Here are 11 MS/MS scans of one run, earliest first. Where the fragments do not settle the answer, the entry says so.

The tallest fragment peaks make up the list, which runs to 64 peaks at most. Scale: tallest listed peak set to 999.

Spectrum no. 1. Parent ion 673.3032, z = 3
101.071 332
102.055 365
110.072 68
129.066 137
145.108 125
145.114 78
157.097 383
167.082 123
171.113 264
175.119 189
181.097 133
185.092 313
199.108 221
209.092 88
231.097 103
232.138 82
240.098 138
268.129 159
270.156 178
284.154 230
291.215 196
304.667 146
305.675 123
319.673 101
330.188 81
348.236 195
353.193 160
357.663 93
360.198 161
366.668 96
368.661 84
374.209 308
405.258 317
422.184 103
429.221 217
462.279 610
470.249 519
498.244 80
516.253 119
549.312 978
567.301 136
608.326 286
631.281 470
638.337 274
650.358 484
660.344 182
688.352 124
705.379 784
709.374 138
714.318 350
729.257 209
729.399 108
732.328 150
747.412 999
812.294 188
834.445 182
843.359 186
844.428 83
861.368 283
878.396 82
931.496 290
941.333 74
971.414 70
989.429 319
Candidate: [+144.1021]-SQS[+79.9663]SDTEQPSPTSGGGK[+144.1021] (confidence 80%); else [+144.1021]-SQSS[+79.9663]DTEQPSPTSGGGK[+144.1021] (confidence 20%)
Identified fragments for the first candidate: 291.215 [y1], 348.236 [y2], 405.258 [y3], 462.279 [y4], 549.312 [y5], 650.358 [y6], 747.412 [y7], 374.209 [y7^2], 834.445 [y8], 931.496 [y9], 232.138 [b1], 360.198 [b2], 729.257 [b5], 729.399 [y7-18], 429.221 [b3-98], 516.253 [b4-98], 631.281 [b5-98], 732.328 [b6-98], 812.294 [b6-18], 861.368 [b7-98], 941.333 [b7-18], 989.429 [b8-98], 157.097 [int PS-28], 167.082 [int PS-18], 171.113 [int PT-28], 181.097 [int PT-18], 185.092 [int PS], 199.108 [int PT], 231.097 [int TE], 101.071 [Imm-Q], 102.055 [Imm-E], 145.108 [whole tag]

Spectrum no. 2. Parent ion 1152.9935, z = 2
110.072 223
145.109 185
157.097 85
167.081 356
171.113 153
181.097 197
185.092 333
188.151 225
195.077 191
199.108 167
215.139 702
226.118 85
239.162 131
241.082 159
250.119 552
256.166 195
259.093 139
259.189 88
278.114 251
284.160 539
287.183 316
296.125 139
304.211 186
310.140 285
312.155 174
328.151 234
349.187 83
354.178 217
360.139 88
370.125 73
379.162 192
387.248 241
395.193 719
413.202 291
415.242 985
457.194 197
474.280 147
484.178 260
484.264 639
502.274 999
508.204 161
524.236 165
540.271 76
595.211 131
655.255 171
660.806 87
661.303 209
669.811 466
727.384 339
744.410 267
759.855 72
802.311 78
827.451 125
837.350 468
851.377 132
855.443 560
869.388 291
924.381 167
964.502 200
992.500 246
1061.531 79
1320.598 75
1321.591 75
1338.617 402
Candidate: [+144.1021]-AAQSPQQHSSGDPTEEES[+79.9663]PV (confidence 80%); else [+144.1021]-AAQSPQQHSSGDPT[+79.9663]EEESPV (confidence 15%)
Identified fragments for the first candidate: 215.139 [y2], 287.183 [b2], 415.242 [b3], 502.274 [b4], 727.384 [b6], 855.443 [b7], 992.500 [b8], 1338.617 [b12], 669.811 [b12^2], 284.160 [y3-98], 413.202 [y4-98], 869.388 [y8-98], 484.264 [b4-18], 1061.531 [b9-18], 1320.598 [b12-18], 1321.591 [b12-17], 660.806 [b12-18^2], 661.303 [b12-17^2], 759.855 [b14-18^2], 188.151 [a1], 259.189 [a2], 387.248 [a3], 474.280 [a4], 827.451 [a7], 964.502 [a8], 157.097 [int SP-28], 167.081 [int SP-18], 171.113 [int PT-28], 181.097 [int PT-18], 185.092 [int SP], 199.108 [int PT], 226.118 [int PQ], 241.082 [int EE-18], 259.093 [int EE], 310.140 [int PTE-18], 328.151 [int PTE], 354.178 [int PQQ], 360.139 [int TEE], 457.194 [int PTEE], 110.072 [Imm-H], 145.109 [whole tag]

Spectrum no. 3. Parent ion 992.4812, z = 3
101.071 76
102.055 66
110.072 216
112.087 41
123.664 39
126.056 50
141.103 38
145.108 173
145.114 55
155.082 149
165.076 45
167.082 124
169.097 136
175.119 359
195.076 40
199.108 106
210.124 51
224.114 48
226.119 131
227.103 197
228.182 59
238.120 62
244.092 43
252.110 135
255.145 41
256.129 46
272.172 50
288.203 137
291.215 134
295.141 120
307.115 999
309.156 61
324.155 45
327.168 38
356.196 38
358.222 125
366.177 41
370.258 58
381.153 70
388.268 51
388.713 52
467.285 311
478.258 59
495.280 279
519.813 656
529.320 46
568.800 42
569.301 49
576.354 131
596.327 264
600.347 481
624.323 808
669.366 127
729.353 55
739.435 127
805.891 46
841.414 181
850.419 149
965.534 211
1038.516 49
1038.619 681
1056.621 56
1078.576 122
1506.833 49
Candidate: [+144.1021]-VNHEPEPASGAS[+79.9663]PGATIPK[+144.1021]S[+79.9663]PSQLR (confidence 55%); else [+144.1021]-VNHEPEPAS[+79.9663]GASPGATIPK[+144.1021]S[+79.9663]PSQLR (confidence 30%)
Identified fragments for the first candidate: 175.119 [y1], 288.203 [y2], 600.347 [y5], 568.800 [y8^2], 358.222 [b2], 495.280 [b3], 624.323 [b4], 850.419 [b6], 669.366 [y6-98], 1038.619 [y8-98], 519.813 [y8-98^2], 576.354 [y9-98^2], 739.435 [y13-98^2], 478.258 [b3-17], 467.285 [a3], 596.327 [a4], 141.103 [int PA-28], 155.082 [int PG], 169.097 [int PA], 199.108 [int EP-28], 224.114 [int NH-28], 226.119 [int PGA], 227.103 [int EP], 238.120 [int PAS-18], 252.110 [int NH], 256.129 [int PAS], 324.155 [int PEP], 327.168 [int PGAT], 370.258 [int PK[+144.1021]], 381.153 [int NHE], 101.071 [Imm-Q], 102.055 [Imm-E], 110.072 [Imm-H], 112.087 [Imm-R-17], 145.108 [whole tag], 569.301 [y8^2 isotope]

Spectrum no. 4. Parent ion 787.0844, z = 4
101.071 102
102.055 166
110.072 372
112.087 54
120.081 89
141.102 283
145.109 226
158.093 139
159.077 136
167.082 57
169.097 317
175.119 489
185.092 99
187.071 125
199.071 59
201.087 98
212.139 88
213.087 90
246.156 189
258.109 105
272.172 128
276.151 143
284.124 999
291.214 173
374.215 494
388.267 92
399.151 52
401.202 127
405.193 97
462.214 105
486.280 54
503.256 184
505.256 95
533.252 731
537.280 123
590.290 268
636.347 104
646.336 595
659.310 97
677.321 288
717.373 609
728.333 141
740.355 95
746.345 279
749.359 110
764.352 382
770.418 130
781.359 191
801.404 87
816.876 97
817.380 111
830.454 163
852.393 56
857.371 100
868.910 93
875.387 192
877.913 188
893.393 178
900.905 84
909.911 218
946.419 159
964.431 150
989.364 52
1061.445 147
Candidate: [+144.1021]-MEGAIAISSAHSM[+15.9949]DAADPADAES[+79.9663]SSEGAAR (confidence 70%); else [+144.1021]-MEGAIAISSAHSM[+15.9949]DAADPADAESS[+79.9663]SEGAAR (confidence 20%)
Identified fragments for the first candidate: 175.119 [y1], 246.156 [y2], 374.215 [y4], 503.256 [y5], 590.290 [y6], 677.321 [y7], 276.151 [b1], 405.193 [b2], 462.214 [b3], 533.252 [b4], 646.336 [b5], 717.373 [b6], 830.454 [b7], 781.359 [b14^2], 816.876 [b15^2], 852.393 [b16^2], 909.911 [b17^2], 158.093 [y1-17], 659.310 [y7-18], 746.345 [y8-98], 875.387 [y9-98], 946.419 [y10-98], 1061.445 [y11-98], 900.905 [b17-18^2], 505.256 [a4], 141.102 [int PA-28], 159.077 [int SA], 169.097 [int PA], 185.092 [int DP-28], 187.071 [int EG], 201.087 [int AE], 213.087 [int DP], 258.109 [int EGA], 284.124 [int ADP], 399.151 [int DPAD], 102.055 [Imm-E], 110.072 [Imm-H], 112.087 [Imm-R-17], 145.109 [whole tag], 817.380 [b15^2 isotope]

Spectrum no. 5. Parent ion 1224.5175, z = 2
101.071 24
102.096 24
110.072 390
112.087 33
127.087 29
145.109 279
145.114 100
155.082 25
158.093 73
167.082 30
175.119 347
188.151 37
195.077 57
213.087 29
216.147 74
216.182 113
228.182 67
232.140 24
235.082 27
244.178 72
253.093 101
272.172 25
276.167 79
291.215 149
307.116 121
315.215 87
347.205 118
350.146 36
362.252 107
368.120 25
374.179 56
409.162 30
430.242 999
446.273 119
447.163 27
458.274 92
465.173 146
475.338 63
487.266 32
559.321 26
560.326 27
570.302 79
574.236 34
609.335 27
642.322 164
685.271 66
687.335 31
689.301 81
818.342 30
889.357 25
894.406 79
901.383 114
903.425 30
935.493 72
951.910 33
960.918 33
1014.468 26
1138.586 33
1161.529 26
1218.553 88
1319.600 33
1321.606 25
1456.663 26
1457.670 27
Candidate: [+144.1021]-VADPDHDHTGFLT[+79.9663]EY[+79.9663]VATR (confidence 99%)
Matched intensity: 69%
Identified fragments: 175.119 [y1], 276.167 [y2], 347.205 [y3], 446.273 [y4], 689.301 [y5], 818.342 [y6], 244.178 [b1], 315.215 [b2], 430.242 [b3], 642.322 [b5], 894.406 [b7], 158.093 [y1-17], 901.383 [y7-98], 1014.468 [y8-98], 1161.529 [y9-98], 1218.553 [y10-98], 1319.600 [y11-98], 1456.663 [y12-98], 960.918 [y16-98^2], 216.182 [a1], 213.087 [int DP], 253.093 [int DH], 350.146 [int PDH], 368.120 [int DHD], 465.173 [int DPDH], 110.072 [Imm-H], 112.087 [Imm-R-17], 145.109 [whole tag], 1457.670 [y12-98 isotope]

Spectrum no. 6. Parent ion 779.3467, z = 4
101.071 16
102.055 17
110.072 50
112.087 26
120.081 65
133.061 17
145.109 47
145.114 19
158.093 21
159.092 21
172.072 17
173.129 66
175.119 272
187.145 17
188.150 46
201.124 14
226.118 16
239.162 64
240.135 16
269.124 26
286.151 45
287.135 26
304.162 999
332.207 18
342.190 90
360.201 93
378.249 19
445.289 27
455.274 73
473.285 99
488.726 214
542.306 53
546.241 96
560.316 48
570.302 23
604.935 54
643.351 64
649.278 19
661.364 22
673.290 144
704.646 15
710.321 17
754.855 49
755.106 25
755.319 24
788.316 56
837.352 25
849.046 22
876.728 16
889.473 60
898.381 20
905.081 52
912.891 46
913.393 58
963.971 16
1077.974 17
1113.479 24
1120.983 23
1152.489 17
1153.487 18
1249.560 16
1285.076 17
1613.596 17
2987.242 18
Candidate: [+144.1021]-AGSISTLDS[+79.9663]LDFARYSDDGNRETDER (confidence 35%); else [+144.1021]-AGSISTLDSLDFARYS[+79.9663]DDGNRETDER (confidence 30%); else [+144.1021]-AGSISTLDSLDFARY[+79.9663]SDDGNRETDER (confidence 25%)
Identified fragments for the first candidate: 175.119 [y1], 304.162 [y2], 649.278 [y5], 488.726 [y8^2], 546.241 [y9^2], 360.201 [b3], 473.285 [b4], 560.316 [b5], 661.364 [b6], 889.473 [b8], 158.093 [y1-17], 286.151 [y2-18], 287.135 [y2-17], 342.190 [b3-18], 455.274 [b4-18], 542.306 [b5-18], 643.351 [b6-18], 188.150 [a1], 332.207 [a3], 445.289 [a4], 754.855 [precursor-98^4], 172.072 [int GN], 173.129 [int SI-28], 201.124 [int SI], 102.055 [Imm-E], 112.087 [Imm-R-17], 120.081 [Imm-F], 145.109 [whole tag], 755.106 [precursor-98^4 isotope]

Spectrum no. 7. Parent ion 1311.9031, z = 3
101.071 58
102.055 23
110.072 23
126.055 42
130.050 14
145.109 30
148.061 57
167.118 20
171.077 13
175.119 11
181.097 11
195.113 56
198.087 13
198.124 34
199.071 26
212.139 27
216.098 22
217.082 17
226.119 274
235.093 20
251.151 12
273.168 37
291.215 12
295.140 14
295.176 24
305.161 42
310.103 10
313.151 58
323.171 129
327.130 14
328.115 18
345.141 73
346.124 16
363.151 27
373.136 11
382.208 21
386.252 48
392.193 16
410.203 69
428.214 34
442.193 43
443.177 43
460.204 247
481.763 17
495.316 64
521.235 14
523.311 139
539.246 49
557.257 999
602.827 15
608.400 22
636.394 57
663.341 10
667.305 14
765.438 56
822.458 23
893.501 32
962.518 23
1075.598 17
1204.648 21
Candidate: [+144.1021]-QLHIEGAS[+79.9663]LELSDDDTESK[+144.1021]TS[+79.9663]DVNDTQPPQSE (confidence 25%); else [+144.1021]-QLHIEGAS[+79.9663]LELSDDDTES[+79.9663]K[+144.1021]TSDVNDTQPPQSE (confidence 20%); else [+144.1021]-QLHIEGAS[+79.9663]LELS[+79.9663]DDDTESK[+144.1021]TSDVNDTQPPQSE (confidence 20%); else [+144.1021]-QLHIEGAS[+79.9663]LELSDDDTESK[+144.1021]T[+79.9663]SDVNDTQPPQSE (confidence 10%)
Identified fragments for the first candidate: 148.061 [y1], 235.093 [y2], 363.151 [y3], 460.204 [y4], 557.257 [y5], 273.168 [b1], 386.252 [b2], 523.311 [b3], 636.394 [b4], 765.438 [b5], 822.458 [b6], 893.501 [b7], 130.050 [y1-18], 217.082 [y2-18], 345.141 [y3-18], 346.124 [y3-17], 442.193 [y4-18], 443.177 [y4-17], 539.246 [y5-18], 667.305 [y6-18], 962.518 [b8-98], 481.763 [b8-98^2], 1075.598 [b9-98], 1204.648 [b10-98], 602.827 [b10-98^2], 495.316 [a3], 608.400 [a4], 167.118 [int PP-28], 195.113 [int PP], 198.087 [int QS-18], 198.124 [int QP-28], 216.098 [int QS], 226.119 [int QP], 251.151 [int LH], 295.140 [int PQS-18], 313.151 [int PQS], 323.171 [int QPP], 410.203 [int PPQS], 101.071 [Imm-Q], 102.055 [Imm-E], 110.072 [Imm-H], 145.109 [whole tag]

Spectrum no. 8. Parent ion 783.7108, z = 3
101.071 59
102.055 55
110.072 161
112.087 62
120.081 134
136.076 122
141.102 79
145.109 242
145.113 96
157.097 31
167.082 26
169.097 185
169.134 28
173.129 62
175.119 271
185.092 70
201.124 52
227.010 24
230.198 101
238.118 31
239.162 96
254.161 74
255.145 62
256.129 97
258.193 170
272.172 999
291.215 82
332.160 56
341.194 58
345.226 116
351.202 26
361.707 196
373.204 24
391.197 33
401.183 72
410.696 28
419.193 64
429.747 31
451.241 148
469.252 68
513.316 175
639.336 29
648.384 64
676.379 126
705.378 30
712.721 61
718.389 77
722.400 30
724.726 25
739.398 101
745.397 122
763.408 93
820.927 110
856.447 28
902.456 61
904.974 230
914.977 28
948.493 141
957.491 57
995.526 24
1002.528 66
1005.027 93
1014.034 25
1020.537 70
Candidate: [+144.1021]-LSPAYSLGSLTGAS[+79.9663]PRQS[+79.9663]PR (confidence 85%); else [+144.1021]-LSPAYSLGSLT[+79.9663]GASPRQS[+79.9663]PR (confidence 5%)
Matched intensity: 64%
Identified fragments for the first candidate: 175.119 [y1], 272.172 [y2], 410.696 [y6^2], 258.193 [b1], 345.226 [b2], 513.316 [b4], 676.379 [b5], 763.408 [b6], 254.161 [y2-18], 255.145 [y2-17], 341.194 [y3-98], 469.252 [y4-98], 722.400 [y6-98], 361.707 [y6-98^2], 745.397 [b6-18], 230.198 [a1], 648.384 [a5], 141.102 [int PA-28], 157.097 [int SP-28], 167.082 [int SP-18], 169.097 [int PA], 173.129 [int SL-28], 185.092 [int SP], 201.124 [int SL], 238.118 [int SPA-18], 256.129 [int SPA], 332.160 [int PAY], 419.193 [int SPAY], 101.071 [Imm-Q], 112.087 [Imm-R-17], 136.076 [Imm-Y], 145.109 [whole tag]

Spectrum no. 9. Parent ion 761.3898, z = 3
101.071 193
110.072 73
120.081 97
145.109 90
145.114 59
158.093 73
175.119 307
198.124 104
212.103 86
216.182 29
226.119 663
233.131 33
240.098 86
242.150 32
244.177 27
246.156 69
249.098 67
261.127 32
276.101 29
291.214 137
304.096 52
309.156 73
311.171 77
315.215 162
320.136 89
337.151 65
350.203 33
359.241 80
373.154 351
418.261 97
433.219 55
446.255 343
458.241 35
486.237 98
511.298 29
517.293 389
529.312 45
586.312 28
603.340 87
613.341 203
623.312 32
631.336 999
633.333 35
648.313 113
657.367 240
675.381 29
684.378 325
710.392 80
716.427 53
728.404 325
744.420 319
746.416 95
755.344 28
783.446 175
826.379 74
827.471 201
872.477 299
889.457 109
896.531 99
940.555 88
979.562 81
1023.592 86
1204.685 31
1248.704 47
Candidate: [+144.1021]-VAMANIQPQM[+15.9949]LVAGATS[+79.9663]IAR (confidence 65%); else [+144.1021]-VAMANIQPQM[+15.9949]LVAGAT[+79.9663]SIAR (confidence 35%)
Identified fragments for the first candidate: 175.119 [y1], 246.156 [y2], 359.241 [y3], 755.344 [y7], 826.379 [y8], 244.177 [b1], 315.215 [b2], 446.255 [b3], 517.293 [b4], 631.336 [b5], 744.420 [b6], 872.477 [b7], 158.093 [y1-17], 529.312 [y5-98], 657.367 [y7-98], 728.404 [y8-98], 827.471 [y9-98], 940.555 [y10-98], 648.313 [y12-18^2], 216.182 [a1], 418.261 [a3], 603.340 [a5], 716.427 [a6], 198.124 [int QP-28], 226.119 [int QP], 233.131 [int M[+15.9949]L-28], 242.150 [int IQ], 261.127 [int M[+15.9949]L], 276.101 [int QM[+15.9949]], 373.154 [int PQM[+15.9949]], 486.237 [int PQM[+15.9949]L], 101.071 [Imm-Q], 145.109 [whole tag]

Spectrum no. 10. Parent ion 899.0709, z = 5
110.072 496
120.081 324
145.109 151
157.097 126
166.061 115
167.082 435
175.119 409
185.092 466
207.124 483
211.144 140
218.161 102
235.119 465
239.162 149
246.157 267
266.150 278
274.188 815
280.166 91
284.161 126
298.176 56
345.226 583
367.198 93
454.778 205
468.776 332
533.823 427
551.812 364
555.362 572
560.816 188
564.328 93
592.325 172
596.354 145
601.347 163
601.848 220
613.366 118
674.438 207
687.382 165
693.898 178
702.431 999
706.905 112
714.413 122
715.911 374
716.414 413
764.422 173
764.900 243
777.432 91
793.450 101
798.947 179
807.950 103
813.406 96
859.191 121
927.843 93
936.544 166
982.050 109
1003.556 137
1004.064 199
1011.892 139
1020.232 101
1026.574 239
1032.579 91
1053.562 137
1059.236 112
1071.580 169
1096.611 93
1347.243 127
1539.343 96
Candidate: [+144.1021]-TVPLFPHPS[+79.9663]VPSLSPTESK[+144.1021]PALQPSPPTS[+79.9663]PVRTPLEVR (confidence 65%); else [+144.1021]-TVPLFPHPSVPSLS[+79.9663]PTESK[+144.1021]PALQPSPPTS[+79.9663]PVRTPLEVR (confidence 10%); else [+144.1021]-TVPLFPHPS[+79.9663]VPSLSPTESK[+144.1021]PALQPSPPT[+79.9663]SPVRTPLEVR (confidence 5%)
Identified fragments for the first candidate: 175.119 [y1], 274.188 [y2], 613.366 [y5], 714.413 [y6], 533.823 [y9^2], 764.900 [y13^2], 246.157 [b1], 345.226 [b2], 555.362 [b4], 702.431 [b5], 936.544 [b7], 468.776 [b7^2], 715.911 [y13-98^2], 807.950 [y15-98^2], 551.812 [b9-98^2], 601.347 [b10-98^2], 793.450 [b14-98^2], 218.161 [a1], 674.438 [a5], 157.097 [int PS-28], 167.082 [int PS-18], 185.092 [int PS], 207.124 [int PH-28], 211.144 [int PL], 235.119 [int PH], 266.150 [int VPS-18], 280.166 [int PSL-18], 284.161 [int VPS], 298.176 [int PSL], 592.325 [int PLFPH], 687.382 [int PTESK[+144.1021]], 110.072 [Imm-H], 120.081 [Imm-F], 145.109 [whole tag], 601.848 [b10-98^2 isotope], 716.414 [y13-98^2 isotope]

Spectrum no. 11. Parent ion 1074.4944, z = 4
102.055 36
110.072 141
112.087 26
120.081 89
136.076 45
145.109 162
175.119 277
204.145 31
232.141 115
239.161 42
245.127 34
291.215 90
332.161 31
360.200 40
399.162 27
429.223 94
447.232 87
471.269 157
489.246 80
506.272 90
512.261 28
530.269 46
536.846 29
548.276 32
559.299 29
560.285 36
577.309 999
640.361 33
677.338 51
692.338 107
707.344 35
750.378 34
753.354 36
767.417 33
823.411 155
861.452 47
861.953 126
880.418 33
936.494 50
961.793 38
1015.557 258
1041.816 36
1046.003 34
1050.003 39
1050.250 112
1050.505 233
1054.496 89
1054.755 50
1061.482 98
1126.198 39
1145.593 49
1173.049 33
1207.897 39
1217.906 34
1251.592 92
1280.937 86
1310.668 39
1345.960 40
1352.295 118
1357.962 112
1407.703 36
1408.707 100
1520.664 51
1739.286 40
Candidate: [+144.1021]-SQSTFQLYSEAEREASWSEDRPGTPES[+79.9663]PLLDAPFSR (confidence 75%); else [+144.1021]-SQSTFQLYSEAEREASWSEDRPGT[+79.9663]PESPLLDAPFSR (confidence 15%)
Identified fragments for the first candidate: 175.119 [y1], 506.272 [y4], 577.309 [y5], 692.338 [y6], 1015.557 [y9], 232.141 [b1], 360.200 [b2], 447.232 [b3], 548.276 [b4], 823.411 [b6], 936.494 [b7], 245.127 [y2-17], 489.246 [y4-17], 559.299 [y5-18], 560.285 [y5-17], 1310.668 [y12-98], 861.452 [y16-98^2], 429.223 [b3-18], 530.269 [b4-18], 677.338 [b5-18], 204.145 [a1], 1050.003 [precursor-98^4], 332.161 [int PFS], 102.055 [Imm-E], 112.087 [Imm-R-17], 120.081 [Imm-F], 136.076 [Imm-Y], 145.109 [whole tag], 1050.250 [precursor-98^4 isotope], 1050.505 [precursor-98^4 2nd isotope]

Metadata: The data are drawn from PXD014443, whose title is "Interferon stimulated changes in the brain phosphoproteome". The sample was obtained from Mus musculus. Experimental condition: material: primary astrocytes; extract: singly phosphorylated peptides; fraction: 2. Enzymatic digestion was performed using trypsin. Data acquired on Q Exactive.